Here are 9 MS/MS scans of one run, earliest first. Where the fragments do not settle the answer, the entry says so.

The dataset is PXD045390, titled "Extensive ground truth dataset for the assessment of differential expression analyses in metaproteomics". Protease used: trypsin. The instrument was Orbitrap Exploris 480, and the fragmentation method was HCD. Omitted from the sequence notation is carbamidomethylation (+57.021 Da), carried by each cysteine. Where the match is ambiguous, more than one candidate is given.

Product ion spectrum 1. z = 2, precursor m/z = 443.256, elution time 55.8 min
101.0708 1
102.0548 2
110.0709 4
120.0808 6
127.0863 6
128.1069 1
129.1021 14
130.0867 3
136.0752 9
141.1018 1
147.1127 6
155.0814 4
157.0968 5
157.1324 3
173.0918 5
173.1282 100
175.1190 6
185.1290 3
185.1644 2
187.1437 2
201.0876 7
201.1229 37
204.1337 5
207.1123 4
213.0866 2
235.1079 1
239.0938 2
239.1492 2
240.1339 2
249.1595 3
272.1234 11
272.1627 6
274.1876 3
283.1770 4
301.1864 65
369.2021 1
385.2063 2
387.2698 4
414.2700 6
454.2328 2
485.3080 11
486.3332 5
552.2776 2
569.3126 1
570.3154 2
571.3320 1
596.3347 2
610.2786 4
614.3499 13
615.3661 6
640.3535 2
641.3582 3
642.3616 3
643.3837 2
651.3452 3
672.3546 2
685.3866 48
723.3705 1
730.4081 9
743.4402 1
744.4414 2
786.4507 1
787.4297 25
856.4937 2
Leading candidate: SLAEALPGK [99%]
Identified fragments: {"102.0548": "immonium E", "127.0863": "internal-PG-CO", "129.1021": "y1-H2O", "130.0867": "y1-NH3", "147.1127": "y1", "155.0814": "internal-PG", "157.1324": "internal-LA-CO", "173.0918": "internal-AE-CO", "173.1282": "a2", "185.1290": "internal-LA", "201.0876": "internal-AE", "201.1229": "b2", "204.1337": "y2", "272.1627": "b3", "283.1770": "y3-H2O", "301.1864": "y3", "385.2063": "internal-LAEA", "414.2700": "y4", "454.2328": "b5-H2O", "485.3080": "y5", "596.3347": "y6-H2O", "614.3499": "y6", "685.3866": "y7"}
Probably co-isolated: VGDEVLVR/2 at m/z 443.75, with b2 157.0968, y1 175.1190, b3 272.1234, y2 274.1876, y3 387.2698, y6 730.4081, y7 787.4297

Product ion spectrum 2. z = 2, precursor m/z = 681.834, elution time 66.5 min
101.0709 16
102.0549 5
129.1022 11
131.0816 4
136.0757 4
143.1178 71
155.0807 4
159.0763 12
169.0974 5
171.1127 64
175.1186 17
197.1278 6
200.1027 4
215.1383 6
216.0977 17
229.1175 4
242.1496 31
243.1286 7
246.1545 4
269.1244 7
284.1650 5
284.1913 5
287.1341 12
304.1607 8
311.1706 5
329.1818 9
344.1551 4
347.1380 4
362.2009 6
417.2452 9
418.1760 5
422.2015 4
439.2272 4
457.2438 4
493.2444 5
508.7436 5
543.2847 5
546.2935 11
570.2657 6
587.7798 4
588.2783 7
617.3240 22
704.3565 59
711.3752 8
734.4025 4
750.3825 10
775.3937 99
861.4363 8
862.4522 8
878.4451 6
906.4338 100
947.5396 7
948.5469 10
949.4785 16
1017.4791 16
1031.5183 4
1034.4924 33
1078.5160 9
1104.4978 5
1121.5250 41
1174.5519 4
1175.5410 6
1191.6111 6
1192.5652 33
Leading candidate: GIASQMASAEIER [99%]
Identified fragments: {"101.0709": "immonium Q", "102.0549": "immonium E", "131.0816": "internal-AS-CO", "143.1178": "a2", "159.0763": "internal-AS", "171.1127": "b2", "175.1186": "y1", "216.0977": "internal-SQ", "242.1496": "b3", "287.1341": "y2-NH3", "304.1607": "y2", "311.1706": "b4-H2O", "329.1818": "b4", "347.1380": "internal-SQM", "417.2452": "y3", "418.1760": "internal-ASQM", "439.2272": "b5-H2O", "457.2438": "b5", "508.7436": "y9-H2O++", "546.2935": "y4", "570.2657": "b6-H2O", "587.7798": "y11-H2O++", "588.2783": "b6", "617.3240": "y5", "704.3565": "y6", "775.3937": "y7", "906.4338": "y8", "1034.4924": "y9", "1104.4978": "y10-NH3", "1121.5250": "y10", "1174.5519": "y11-H2O", "1175.5410": "y11-NH3", "1192.5652": "y11"}
Probably co-isolated: AVLEAQGSIMTNK/2 at m/z 681.36, with y3 362.2009, y4 493.2444, y7 750.3825, y8 878.4451, y9 949.4785, y10 1078.5160

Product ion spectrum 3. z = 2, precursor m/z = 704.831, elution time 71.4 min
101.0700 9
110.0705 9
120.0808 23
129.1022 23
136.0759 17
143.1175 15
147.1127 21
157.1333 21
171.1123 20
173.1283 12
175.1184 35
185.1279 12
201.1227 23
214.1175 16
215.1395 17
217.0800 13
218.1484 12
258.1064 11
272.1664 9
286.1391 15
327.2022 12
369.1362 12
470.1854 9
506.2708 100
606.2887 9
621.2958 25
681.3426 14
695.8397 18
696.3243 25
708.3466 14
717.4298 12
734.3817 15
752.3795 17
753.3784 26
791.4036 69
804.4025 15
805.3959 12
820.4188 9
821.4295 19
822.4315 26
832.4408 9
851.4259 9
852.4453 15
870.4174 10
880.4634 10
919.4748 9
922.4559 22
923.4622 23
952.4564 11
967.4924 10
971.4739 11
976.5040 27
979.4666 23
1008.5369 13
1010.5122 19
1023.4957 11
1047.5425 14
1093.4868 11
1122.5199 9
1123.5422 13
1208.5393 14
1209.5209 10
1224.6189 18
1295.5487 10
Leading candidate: ISDNGMGIDPAYR [99%]
Identified fragments: {"136.0759": "immonium Y", "173.1283": "a2", "175.1184": "y1", "201.1227": "b2", "286.1391": "internal-GID", "470.1854": "b5-NH3", "506.2708": "y4", "621.2958": "y5", "734.3817": "y6", "791.4036": "y7", "979.4666": "y9", "1208.5393": "y11"}

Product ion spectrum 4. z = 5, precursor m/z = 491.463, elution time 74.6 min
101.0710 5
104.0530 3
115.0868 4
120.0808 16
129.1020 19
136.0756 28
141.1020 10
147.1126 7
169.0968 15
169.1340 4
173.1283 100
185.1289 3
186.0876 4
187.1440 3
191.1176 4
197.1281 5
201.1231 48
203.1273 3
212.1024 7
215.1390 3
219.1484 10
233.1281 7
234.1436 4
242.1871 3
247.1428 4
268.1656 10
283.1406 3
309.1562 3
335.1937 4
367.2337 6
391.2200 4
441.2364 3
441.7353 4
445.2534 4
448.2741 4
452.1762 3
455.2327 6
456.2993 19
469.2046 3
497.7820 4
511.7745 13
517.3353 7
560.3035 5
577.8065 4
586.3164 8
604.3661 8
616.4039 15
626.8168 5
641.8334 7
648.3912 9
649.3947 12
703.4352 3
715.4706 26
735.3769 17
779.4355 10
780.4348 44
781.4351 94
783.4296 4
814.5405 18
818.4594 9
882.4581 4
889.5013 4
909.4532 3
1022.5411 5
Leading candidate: LKAGECHLIPYPNAADVSELKK [99%]
Identified fragments: {"129.1020": "y1-H2O", "136.0756": "immonium Y", "147.1126": "y1", "242.1871": "b2", "391.2200": "y11+++", "445.2534": "y8++", "455.2327": "b8++", "511.7745": "b9++", "517.3353": "y4", "560.3035": "b10++", "577.8065": "y11-NH3++", "586.3164": "y11++", "604.3661": "y5", "641.8334": "b11++", "703.4352": "y6", "818.4594": "y7", "889.5013": "y8", "909.4532": "b8", "1022.5411": "b9"}
Probably co-isolated: APVVVAIVSK/2 at m/z 491.82, with b2 169.0968, y2 234.1436, b3 268.1656, b4 367.2337, y6 616.4039, y7 715.4706, y8 814.5405

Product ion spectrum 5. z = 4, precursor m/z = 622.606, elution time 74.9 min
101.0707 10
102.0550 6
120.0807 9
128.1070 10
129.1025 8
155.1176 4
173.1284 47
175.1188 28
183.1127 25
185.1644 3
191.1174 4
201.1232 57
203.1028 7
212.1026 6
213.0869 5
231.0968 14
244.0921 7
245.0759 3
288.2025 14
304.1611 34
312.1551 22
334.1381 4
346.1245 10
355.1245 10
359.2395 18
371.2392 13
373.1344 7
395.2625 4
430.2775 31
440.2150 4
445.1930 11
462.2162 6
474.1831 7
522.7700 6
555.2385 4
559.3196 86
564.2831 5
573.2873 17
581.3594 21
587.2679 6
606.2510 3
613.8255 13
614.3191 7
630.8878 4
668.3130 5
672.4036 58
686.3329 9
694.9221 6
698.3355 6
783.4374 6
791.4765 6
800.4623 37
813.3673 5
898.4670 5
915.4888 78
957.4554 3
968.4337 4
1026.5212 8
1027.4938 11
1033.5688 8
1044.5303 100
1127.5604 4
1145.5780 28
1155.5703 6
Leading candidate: LKQSIQESGQQVPILVRPDPVR [60%]; else something else [40%]
Identified fragments: {"101.0707": "immonium Q", "102.0550": "immonium E", "175.1188": "y1", "371.2392": "y3", "581.3594": "y10++", "614.3191": "b11++", "630.8878": "y11++", "694.9221": "y12++"}
Probably co-isolated: VTEDQIEAAIR/2 at m/z 622.83, with b2 201.1232, y2 288.2025, y3 359.2395, y4 430.2775, b4 445.1930, y5 559.3196, y6 672.4036, b6 686.3329, y7 800.4623, y8 915.4888, b9 957.4554, y9 1044.5303, y10 1145.5780

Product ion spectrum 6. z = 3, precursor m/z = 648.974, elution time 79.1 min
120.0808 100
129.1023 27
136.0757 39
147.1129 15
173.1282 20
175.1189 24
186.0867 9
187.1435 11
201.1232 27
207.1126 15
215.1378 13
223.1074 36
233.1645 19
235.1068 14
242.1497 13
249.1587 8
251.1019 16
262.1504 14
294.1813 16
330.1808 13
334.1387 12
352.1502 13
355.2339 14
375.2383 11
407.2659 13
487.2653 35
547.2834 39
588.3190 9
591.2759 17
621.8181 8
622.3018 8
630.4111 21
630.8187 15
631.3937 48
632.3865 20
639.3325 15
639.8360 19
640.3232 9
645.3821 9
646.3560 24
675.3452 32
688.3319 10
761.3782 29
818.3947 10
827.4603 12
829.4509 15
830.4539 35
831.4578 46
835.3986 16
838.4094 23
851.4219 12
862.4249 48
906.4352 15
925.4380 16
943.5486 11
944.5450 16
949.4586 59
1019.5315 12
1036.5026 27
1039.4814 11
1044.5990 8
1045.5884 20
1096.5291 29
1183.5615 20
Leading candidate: FDKAEPFANSYSTPGWK [99%]
Identified fragments: {"120.0808": "immonium F", "129.1023": "y1-H2O", "136.0757": "immonium Y", "147.1129": "y1", "223.1074": "b4-NH3++", "235.1068": "a2", "334.1387": "internal-YST-H2O", "352.1502": "internal-YST", "487.2653": "y4", "588.3190": "y5", "591.2759": "b5", "675.3452": "y6", "688.3319": "b6", "835.3986": "b7", "838.4094": "y7", "906.4352": "b8", "925.4380": "y8", "1039.4814": "y9"}
Probably co-isolated: LSFSTDVGESVR/2 at m/z 648.83, with y1 175.1189, b2 201.1232, y5 547.2834, y6 646.3560, y7 761.3782, y8 862.4249, y9 949.4586, y10 1096.5291, y11 1183.5615

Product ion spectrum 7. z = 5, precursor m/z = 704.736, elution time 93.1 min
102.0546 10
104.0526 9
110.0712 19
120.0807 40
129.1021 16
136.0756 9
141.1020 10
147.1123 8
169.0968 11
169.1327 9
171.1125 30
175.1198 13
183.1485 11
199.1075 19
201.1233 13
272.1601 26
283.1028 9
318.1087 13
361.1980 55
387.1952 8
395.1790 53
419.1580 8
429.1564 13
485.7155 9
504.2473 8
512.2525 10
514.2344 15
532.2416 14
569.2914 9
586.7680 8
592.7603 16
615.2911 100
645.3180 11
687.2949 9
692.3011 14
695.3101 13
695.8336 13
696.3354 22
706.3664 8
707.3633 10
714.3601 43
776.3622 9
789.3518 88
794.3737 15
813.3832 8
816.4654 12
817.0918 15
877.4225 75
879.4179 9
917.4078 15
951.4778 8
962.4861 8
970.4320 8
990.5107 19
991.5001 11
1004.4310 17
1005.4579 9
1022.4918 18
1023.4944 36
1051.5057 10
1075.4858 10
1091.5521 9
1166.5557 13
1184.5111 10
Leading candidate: TPVASHFDDVDIFAEVHNGKPAPASGAPSEDWR [90%]
Identified fragments: {"102.0546": "immonium E", "110.0712": "immonium H", "120.0807": "immonium F", "171.1125": "a2", "175.1198": "y1", "199.1075": "b2", "361.1980": "y2", "395.1790": "y6++", "485.7155": "b9++", "586.7680": "y11++", "592.7603": "b11++", "692.3011": "y5", "789.3518": "y6", "917.4078": "y8", "970.4320": "b9", "1004.4310": "y9", "1075.4858": "y10", "1184.5111": "b11"}
Probably co-isolated: MGETLYVPMPDR/2 at m/z 704.83, with b3 318.1087, y3 387.1952, b4 419.1580, b5 532.2416, y5 615.2911, b6 695.3101, y6 714.3601, b7 794.3737, y7 877.4225, y8 990.5107, y9 1091.5521

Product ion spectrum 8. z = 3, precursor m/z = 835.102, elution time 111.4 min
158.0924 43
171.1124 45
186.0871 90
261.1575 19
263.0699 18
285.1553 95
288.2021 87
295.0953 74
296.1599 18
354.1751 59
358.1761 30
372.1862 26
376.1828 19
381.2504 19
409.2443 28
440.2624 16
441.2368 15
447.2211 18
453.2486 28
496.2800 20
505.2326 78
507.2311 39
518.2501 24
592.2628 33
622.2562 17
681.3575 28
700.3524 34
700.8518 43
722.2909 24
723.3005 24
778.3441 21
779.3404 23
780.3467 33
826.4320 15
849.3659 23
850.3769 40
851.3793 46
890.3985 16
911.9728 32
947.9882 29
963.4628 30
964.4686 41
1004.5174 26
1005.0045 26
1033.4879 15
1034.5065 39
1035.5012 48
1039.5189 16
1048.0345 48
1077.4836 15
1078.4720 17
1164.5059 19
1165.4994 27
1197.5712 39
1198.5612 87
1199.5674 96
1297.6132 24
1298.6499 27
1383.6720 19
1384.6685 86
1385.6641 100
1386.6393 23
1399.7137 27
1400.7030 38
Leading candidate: (pyro)-QLALSNASQEVINVHDRIEDLR [60%]; else something else [40%]
Identified fragments: {"158.0924": "y1-NH3", "288.2021": "y2", "296.1599": "b3", "381.2504": "a4", "409.2443": "b4", "496.2800": "b5", "681.3575": "b7", "911.9728": "y15++", "1004.5174": "y17++", "1039.5189": "y18-NH3++", "1048.0345": "y18++"}
Probably co-isolated: NAVSVYALAMEAADGGK/2 at m/z 833.91, with b2 186.0871, y3 261.1575, b3 285.1553, b4 372.1862, y4 376.1828, y5 447.2211, y8 778.3441

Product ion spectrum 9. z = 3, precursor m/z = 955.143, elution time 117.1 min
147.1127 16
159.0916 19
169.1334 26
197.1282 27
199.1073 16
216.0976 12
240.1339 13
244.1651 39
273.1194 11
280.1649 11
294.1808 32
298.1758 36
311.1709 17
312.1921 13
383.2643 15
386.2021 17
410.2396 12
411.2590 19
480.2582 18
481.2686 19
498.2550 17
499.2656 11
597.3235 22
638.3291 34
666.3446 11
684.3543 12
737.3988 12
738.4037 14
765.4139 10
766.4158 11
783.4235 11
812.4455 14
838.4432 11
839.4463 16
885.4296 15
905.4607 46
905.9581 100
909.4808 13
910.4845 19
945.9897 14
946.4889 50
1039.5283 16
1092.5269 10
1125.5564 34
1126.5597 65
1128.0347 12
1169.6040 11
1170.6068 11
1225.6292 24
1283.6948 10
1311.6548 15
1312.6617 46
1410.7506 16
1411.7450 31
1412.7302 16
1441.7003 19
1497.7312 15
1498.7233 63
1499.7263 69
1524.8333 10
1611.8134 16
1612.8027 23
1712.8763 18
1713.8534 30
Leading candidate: VTPAAAVALNADPQTEFDQIMAIHDPK [60%]; else something else [40%]
Identified fragments: {"147.1127": "y1", "244.1651": "y2", "280.1649": "b3-H2O", "298.1758": "b3", "885.4296": "y15++"}
Probably co-isolated: VPTLGESVSEATVGTWFK/2 at m/z 954.49, with b2 197.1282, y2 294.1808, b4 411.2590, y3 480.2582, b6 597.3235, y5 638.3291, b7 684.3543, y6 737.3988, b8 783.4235, y7 838.4432, y8 909.4808, y10 1125.5564, y12 1311.6548, y14 1497.7312